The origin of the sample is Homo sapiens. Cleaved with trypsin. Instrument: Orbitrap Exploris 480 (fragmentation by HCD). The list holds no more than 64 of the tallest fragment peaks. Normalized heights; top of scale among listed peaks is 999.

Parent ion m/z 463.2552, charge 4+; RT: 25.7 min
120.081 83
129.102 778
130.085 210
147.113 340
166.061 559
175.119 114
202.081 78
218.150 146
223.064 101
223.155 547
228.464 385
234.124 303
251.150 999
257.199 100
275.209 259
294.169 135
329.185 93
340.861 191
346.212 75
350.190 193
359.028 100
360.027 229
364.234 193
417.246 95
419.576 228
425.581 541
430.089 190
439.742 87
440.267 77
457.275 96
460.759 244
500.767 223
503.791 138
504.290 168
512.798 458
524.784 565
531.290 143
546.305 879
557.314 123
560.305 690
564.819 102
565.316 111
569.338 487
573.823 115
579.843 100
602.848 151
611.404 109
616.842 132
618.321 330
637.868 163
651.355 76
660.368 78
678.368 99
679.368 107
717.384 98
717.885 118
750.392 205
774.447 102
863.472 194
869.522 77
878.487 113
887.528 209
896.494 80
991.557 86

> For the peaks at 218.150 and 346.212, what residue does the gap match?
The gap comes to 128.062. The residue that fits is glutamine (Q), residue mass 128.059.

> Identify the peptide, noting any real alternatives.
RHIEIRDQALSNAQAK
Confidence: 0.99

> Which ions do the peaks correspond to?
y1-H2O 129.10 | y1-NH3 130.09 | y1 147.11 | y2 218.15 | b2 294.17 | y3-NH3 329.19 | y3 346.21 | b8 3+ 350.19 | y4 417.25 | b7 2+ 460.76 | b8 2+ 524.78 | y5 531.29 | b9 2+ 560.31 | b10 2+ 616.84 | y6 618.32 | b11-H2O 2+ 651.36 | b11 2+ 660.37 | b12 2+ 717.38 | b12 2+ isotope 717.89